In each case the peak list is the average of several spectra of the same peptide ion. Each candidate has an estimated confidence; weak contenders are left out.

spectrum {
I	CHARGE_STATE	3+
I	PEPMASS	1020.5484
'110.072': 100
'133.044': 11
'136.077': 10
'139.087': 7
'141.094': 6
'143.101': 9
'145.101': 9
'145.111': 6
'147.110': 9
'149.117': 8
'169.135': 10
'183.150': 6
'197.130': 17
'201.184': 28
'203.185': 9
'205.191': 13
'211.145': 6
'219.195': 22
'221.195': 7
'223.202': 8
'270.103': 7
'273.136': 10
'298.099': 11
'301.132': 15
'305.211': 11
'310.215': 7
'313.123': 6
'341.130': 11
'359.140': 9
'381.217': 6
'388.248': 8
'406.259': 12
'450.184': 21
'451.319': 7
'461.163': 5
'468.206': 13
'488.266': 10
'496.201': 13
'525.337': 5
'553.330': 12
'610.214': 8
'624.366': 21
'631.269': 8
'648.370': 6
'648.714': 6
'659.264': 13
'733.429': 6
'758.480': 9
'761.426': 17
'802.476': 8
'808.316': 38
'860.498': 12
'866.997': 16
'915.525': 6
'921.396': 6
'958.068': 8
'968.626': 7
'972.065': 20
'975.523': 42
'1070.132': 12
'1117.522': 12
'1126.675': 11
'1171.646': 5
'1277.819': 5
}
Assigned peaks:
- immonium H, 110.07
- immonium C(cam), 133.04
- immonium Y, 136.08
- int PV-CO, 169.14
- int PI-CO, 183.15
- int PV, 197.13
- int PI, 211.15
- int C(cam)H-CO, 270.10
- int HY-CO, 273.14
- int C(cam)H, 298.10
- int HY, 301.13
- cleaved tag, 305.21
- int IPV, 310.22
- y2, 313.12
- int PTC(cam)-H2O, 341.13
- int PTC(cam), 359.14
- b4++, 381.22
- b1, 406.26
- y3, 450.18
- int C(cam)HY, 461.16
- b6++, 488.27
- int PTC(cam)H, 496.20
- a2, 525.34
- b2, 553.33
- y4, 610.21
- b3, 624.37
- int PTC(cam)HY, 659.26
- a4, 733.43
- int PVK(itraq8)E, 758.48
- b4, 761.43
- b9++, 802.48
- y6, 808.32
- b5, 860.50
- b10++, 867.00
- b11++, 915.53
- y7, 921.40
- b12++, 972.07
- b6, 975.52
- b14++, 1070.13
- y9, 1117.52
- b15++, 1126.68
- b8, 1171.65
Interpretation: (itraq8)-TFAHVDPVK(itraq8)EPIPVIPTC(cam)HYM (confident)
PTMs: an iTRAQ 8-plex tag on the N-terminus, an iTRAQ 8-plex tag on K9 and carbamidomethylation on C18; Bonds covered: 16 of 20; Protein match: Succinate dehydrogenase flavoprotein subunit (sdhA, P0AC41); Location: 336-356; Protein's organism: Escherichia coli; Residues the ladder does not order: P7-V8, P13-V14, P16-T17, Y20-M21

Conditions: Taxonomy: Escherichia coli. The peptide ions were fragmented by HCD.